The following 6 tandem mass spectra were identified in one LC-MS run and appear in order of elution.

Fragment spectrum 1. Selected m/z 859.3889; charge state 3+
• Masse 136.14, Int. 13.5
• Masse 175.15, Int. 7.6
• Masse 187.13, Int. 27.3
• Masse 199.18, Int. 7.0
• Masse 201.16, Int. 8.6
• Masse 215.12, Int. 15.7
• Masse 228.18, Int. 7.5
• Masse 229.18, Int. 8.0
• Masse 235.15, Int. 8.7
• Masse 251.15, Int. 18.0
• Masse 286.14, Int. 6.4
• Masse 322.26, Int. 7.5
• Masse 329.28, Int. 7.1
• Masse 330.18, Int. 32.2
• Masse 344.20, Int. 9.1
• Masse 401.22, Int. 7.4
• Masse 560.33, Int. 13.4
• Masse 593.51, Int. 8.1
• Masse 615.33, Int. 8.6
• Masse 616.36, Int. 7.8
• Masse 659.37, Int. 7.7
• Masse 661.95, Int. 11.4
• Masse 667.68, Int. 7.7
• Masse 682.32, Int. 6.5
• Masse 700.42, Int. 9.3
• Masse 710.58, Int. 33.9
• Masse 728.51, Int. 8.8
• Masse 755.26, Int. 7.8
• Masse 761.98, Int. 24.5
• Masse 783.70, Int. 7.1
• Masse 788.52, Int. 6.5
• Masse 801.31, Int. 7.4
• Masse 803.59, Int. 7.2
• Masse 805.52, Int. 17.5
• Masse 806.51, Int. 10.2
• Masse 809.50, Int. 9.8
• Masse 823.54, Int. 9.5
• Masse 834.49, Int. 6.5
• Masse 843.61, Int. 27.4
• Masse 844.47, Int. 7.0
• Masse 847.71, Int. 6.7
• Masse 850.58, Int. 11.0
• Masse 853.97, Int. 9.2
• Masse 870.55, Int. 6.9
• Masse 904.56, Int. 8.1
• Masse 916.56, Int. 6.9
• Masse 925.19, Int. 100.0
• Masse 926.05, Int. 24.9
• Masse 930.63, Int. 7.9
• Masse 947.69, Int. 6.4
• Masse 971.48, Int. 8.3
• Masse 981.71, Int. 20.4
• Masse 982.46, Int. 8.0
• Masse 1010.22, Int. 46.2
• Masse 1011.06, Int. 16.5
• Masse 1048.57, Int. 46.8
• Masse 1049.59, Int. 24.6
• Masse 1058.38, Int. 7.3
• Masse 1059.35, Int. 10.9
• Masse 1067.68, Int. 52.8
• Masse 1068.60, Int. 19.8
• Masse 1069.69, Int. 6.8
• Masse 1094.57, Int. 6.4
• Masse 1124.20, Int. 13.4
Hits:
* DVDLDGIYYCPHHPQGSVEEFR (90%)
Assignments: 136.14 imm Y; 175.15 y1+; 187.13 a2+; 215.12 b2+; 322.26 y2+; 330.18 b3+; 593.51 y10++; 615.33 b6+; 661.95 y11++; 700.42 a7+; 710.58 y12++; 728.51 b7+; 761.98 y13++; 805.52 y7-H2O+; 806.51 y7-H2O+ M+1; 823.54 y7+; 834.49 y14-H2O++; 843.61 y14++; 925.19 y15++; 981.71 y16++; 1010.22 y17++; 1048.57 y9+; 1049.59 y9+ M+1; 1067.68 y18++; 1124.20 y19++

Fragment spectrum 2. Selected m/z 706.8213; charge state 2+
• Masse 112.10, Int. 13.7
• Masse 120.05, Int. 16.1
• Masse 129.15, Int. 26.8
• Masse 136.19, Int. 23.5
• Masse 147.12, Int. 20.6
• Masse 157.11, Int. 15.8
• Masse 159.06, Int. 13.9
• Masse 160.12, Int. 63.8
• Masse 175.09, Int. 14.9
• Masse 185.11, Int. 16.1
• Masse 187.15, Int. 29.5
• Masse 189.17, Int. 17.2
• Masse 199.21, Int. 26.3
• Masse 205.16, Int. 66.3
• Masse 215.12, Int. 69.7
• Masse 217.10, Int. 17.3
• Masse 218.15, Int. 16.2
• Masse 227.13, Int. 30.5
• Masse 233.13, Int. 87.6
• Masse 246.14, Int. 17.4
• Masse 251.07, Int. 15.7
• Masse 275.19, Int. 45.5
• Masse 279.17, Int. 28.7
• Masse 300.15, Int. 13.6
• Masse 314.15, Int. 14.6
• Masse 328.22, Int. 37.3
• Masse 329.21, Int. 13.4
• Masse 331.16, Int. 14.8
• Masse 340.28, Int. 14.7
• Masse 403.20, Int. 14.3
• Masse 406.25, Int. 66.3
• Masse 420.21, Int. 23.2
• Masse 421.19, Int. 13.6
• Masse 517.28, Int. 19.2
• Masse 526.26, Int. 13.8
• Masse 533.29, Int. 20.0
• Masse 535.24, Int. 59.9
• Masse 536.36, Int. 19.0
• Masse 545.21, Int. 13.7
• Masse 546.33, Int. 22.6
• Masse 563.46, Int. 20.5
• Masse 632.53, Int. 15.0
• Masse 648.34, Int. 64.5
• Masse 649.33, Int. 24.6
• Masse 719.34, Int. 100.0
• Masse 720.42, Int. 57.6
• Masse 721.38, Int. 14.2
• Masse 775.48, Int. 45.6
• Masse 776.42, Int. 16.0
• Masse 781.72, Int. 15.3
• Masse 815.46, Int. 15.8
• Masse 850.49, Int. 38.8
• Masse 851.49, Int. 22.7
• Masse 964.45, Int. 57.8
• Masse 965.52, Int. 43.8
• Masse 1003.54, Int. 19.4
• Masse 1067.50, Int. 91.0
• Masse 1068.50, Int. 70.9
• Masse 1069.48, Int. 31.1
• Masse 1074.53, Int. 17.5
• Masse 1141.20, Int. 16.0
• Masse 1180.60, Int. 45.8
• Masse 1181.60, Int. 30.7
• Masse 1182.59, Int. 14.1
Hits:
* MTLCNMAIEMGAK (90%)
Assignments: 129.15 y1-H2O+; 147.12 y1+; 205.16 a2+; 215.12 b2-H2O+; 218.15 y2+; 233.13 b2+; 275.19 y3+; 328.22 b3-H2O+; 406.25 y4+; 517.28 y5-H2O+; 535.24 y5+; 536.36 y5+ M+1; 545.21 b5-H2O+; 546.33 b5-NH3+; 648.34 y6+; 649.33 y6+ M+1; 719.34 y7+; 720.42 y7+ M+1; 850.49 y8+; 851.49 y8+ M+1; 964.45 y9+; 965.52 y9+ M+1; 1067.50 y10+; 1068.50 y10+ M+1; 1180.60 y11+; 1181.60 y11+ M+1

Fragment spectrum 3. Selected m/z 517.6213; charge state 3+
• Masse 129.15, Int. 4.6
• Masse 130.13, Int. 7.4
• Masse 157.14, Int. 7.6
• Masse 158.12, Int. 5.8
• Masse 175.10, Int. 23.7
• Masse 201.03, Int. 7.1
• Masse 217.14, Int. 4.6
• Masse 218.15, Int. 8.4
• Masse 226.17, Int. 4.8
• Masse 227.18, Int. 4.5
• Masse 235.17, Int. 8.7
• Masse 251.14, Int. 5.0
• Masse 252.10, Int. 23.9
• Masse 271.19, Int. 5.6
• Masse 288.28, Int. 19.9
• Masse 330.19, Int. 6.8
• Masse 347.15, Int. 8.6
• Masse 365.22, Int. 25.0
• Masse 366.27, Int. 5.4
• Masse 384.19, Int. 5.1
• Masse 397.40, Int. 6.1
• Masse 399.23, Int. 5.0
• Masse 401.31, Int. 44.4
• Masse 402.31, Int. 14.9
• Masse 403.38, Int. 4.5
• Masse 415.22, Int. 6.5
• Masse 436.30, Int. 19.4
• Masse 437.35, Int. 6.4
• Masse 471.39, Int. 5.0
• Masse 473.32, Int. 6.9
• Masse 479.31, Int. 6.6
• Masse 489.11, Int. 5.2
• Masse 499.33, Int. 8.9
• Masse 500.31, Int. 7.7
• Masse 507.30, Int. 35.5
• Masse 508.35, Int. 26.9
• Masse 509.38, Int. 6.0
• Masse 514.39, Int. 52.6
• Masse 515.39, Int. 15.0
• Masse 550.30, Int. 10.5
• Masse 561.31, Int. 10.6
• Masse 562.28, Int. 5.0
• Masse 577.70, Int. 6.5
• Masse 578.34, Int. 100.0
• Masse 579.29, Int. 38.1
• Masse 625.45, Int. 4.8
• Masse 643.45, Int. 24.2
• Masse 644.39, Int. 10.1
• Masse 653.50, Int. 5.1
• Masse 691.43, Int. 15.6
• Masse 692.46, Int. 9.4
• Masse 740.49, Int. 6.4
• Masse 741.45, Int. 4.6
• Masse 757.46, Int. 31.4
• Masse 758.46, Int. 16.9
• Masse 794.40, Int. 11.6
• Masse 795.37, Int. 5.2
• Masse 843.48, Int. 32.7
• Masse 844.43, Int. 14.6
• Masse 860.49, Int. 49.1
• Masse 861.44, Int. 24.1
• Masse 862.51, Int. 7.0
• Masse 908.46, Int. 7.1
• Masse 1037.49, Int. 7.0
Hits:
* NHLAAAICNELLLR (90%)
Assignments: 157.14 y1-H2O+; 175.10 y1+; 235.17 b2-NH3+; 252.10 b2+; 271.19 y2-NH3+; 288.28 y2+; 347.15 b3-H2O+; 365.22 b3+; 366.27 b3+ M+1; 401.31 y3+; 402.31 y3+ M+1; 436.30 b4+; 437.35 b4+ M+1; 507.30 b5+; 514.39 y4+; 515.39 y4+ M+1; 550.30 a6+; 561.31 b6-NH3+; 562.28 b6-NH3+ M+1; 578.34 b6+; 579.29 b6+ M+1; 625.45 y5-H2O+; 643.45 y5+; 644.39 y5+ M+1; 691.43 b7+; 740.49 y6-NH3+; 757.46 y6+; 758.46 y6+ M+1; 794.40 b8+; 795.37 b8+ M+1; 843.48 y7-NH3+; 844.43 y7-NH3+ M+1; 860.49 y7+; 861.44 y7+ M+1; 908.46 b9+; 1037.49 b10+

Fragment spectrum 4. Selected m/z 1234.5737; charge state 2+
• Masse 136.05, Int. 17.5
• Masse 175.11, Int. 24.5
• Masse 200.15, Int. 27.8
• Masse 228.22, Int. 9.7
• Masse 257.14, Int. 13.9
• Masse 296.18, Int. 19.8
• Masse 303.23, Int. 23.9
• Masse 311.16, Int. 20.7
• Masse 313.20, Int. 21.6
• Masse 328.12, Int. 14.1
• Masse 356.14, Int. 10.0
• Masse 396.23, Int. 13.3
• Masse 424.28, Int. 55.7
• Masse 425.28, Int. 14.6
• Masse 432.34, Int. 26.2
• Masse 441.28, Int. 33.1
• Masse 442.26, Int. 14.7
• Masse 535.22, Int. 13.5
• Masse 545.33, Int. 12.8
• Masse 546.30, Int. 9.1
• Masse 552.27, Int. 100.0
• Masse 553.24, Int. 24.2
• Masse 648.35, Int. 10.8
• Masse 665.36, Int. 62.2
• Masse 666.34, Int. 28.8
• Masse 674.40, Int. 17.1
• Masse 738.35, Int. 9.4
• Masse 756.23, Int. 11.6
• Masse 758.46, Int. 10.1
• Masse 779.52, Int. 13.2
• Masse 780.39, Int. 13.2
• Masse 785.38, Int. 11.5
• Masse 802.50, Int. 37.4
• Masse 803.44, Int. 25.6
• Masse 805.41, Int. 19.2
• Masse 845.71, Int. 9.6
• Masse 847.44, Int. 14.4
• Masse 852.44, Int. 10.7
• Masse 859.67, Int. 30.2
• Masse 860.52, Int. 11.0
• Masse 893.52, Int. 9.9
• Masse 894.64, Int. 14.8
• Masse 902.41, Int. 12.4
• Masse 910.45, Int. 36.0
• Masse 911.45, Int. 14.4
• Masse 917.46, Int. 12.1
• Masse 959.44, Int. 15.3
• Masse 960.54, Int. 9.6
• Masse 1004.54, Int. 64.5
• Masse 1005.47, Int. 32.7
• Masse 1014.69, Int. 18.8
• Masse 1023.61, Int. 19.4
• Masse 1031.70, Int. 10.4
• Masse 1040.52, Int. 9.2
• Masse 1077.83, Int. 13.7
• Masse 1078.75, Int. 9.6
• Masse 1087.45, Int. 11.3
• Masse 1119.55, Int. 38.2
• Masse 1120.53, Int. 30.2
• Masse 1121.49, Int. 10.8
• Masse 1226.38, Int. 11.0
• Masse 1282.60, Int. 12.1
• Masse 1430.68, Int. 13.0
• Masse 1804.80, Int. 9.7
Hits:
* [-17.0265]-QLAQQLNMEFYDSDQEIEKR (99%)
Matched intensity: 60%
Bond coverage: 16 of 19
Residues the ladder does not order: Q1-A3, E9-F10
Assignments: 136.05 imm Y; 175.11 y1+; 296.18 b3+; 303.23 y2+; 396.23 a4+; 424.28 b4+; 425.28 b4+ M+1; 432.34 y3+; 535.22 b5-NH3+; 545.33 y4+; 552.27 b5+; 553.24 b5+ M+1; 648.35 b6-NH3+; 665.36 b6+; 666.34 b6+ M+1; 674.40 y5+; 779.52 b7+; 785.38 y6-NH3+; 802.50 y6+; 893.52 b8-NH3+ or y14-H2O++; 902.41 y14++; 910.45 b8+; 911.45 b8+ M+1; 917.46 y7+; 1004.54 y8+; 1005.47 y8+ M+1; 1119.55 y9+; 1120.53 y9+ M+1; 1282.60 y10+

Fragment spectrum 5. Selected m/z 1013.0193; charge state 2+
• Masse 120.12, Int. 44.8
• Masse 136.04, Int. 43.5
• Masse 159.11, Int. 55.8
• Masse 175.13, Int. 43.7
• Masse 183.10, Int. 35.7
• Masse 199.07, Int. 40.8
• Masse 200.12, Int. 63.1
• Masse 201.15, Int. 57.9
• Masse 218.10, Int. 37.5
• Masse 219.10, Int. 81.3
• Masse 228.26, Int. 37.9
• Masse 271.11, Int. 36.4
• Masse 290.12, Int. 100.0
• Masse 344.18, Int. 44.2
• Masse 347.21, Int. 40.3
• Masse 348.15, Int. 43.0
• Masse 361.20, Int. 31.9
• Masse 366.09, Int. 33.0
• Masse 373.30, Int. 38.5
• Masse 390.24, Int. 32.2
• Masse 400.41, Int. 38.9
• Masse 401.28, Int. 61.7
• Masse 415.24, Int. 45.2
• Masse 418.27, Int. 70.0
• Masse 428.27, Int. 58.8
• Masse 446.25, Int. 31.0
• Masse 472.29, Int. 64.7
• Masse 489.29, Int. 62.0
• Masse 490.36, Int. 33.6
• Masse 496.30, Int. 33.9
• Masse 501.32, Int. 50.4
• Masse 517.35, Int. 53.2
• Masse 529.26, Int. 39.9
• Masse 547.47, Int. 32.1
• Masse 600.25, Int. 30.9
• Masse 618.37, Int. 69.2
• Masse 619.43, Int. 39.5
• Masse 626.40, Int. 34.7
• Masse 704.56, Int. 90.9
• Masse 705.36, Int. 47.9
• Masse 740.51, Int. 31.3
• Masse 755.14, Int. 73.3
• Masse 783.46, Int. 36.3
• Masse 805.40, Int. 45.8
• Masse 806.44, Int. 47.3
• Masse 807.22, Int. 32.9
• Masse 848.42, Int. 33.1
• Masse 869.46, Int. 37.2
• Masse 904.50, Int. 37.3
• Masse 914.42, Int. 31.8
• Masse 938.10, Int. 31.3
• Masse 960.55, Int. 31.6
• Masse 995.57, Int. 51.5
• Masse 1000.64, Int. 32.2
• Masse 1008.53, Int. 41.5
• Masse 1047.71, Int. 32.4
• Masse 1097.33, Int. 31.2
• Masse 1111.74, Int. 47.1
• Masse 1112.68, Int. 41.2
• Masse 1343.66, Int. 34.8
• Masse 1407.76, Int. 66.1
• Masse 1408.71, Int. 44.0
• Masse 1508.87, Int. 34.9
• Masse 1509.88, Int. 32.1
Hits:
* AFAAGVTPAQCFEM[+15.9949]LALIR (90%)
Assignments: 120.12 imm F; 175.13 y1+; 219.10 b2+; 290.12 b3+; 361.20 b4+; 401.28 y3+; 418.27 b5+; 472.29 y4+; 517.35 b6+; 618.37 b7+; 704.56 y12++; 755.14 y13++; 914.42 b10+; 1008.53 y8+; 1111.74 y9+; 1112.68 y9+ M+1; 1407.76 y12+; 1408.71 y12+ M+1; 1508.87 y13+; 1509.88 y13+ M+1

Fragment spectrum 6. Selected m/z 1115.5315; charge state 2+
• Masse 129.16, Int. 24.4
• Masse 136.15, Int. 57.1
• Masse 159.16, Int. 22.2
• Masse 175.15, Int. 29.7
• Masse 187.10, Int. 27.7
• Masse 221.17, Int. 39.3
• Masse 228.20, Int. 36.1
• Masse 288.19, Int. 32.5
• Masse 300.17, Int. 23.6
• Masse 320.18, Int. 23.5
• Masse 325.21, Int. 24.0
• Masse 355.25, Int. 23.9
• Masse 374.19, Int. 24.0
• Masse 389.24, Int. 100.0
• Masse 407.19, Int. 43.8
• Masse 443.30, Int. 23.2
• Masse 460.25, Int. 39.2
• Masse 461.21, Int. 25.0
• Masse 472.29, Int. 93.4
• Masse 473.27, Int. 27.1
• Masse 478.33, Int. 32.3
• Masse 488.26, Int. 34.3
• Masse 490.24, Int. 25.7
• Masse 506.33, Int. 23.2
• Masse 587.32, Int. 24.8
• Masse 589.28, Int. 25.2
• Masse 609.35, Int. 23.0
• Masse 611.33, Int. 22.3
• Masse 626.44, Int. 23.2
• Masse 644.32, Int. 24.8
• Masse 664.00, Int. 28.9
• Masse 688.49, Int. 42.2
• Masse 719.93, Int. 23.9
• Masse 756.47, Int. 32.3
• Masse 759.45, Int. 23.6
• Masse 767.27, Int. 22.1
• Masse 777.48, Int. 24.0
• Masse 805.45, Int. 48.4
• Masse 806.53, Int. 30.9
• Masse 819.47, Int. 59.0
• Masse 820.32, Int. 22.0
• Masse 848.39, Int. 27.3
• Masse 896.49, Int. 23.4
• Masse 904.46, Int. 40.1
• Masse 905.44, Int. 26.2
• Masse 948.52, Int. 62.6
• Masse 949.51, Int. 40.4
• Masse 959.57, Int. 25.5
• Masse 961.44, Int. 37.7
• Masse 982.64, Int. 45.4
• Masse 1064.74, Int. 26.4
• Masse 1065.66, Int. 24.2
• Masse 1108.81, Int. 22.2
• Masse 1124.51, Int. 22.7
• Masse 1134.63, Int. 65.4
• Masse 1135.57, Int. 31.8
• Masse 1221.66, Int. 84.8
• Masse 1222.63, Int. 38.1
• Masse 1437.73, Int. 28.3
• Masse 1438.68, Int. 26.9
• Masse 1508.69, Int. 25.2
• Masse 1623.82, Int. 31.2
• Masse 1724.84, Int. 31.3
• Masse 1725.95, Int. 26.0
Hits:
* YGVSVTDACISWEMTDALLR (90%)
Assignments: 159.16 imm W; 175.15 y1+; 221.17 b2+; 288.19 y2+; 320.18 b3+; 389.24 b4-H2O+; 407.19 b4+; 472.29 y4+; 473.27 y4+ M+1; 478.33 a5+; 488.26 b5-H2O+; 506.33 b5+; 587.32 y5+; 589.28 b6-H2O+; 611.33 y10++; 688.49 y6+; 819.47 y7+; 820.32 y7+ M+1; 896.49 b9+; 948.52 y8+; 949.51 y8+ M+1; 1134.63 y9+; 1135.57 y9+ M+1; 1221.66 y10+; 1222.63 y10+ M+1; 1437.73 y12+; 1438.68 y12+ M+1; 1508.69 y13+; 1623.82 y14+; 1724.84 y15+; 1725.95 y15+ M+1

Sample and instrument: Peptides were generated by digestion with trypsin. Tandem mass spectra were obtained on Orbitrap Fusion by means of HCD fragmentation. Low-resolution MS/MS; allow 0.5 m/z on fragment masses.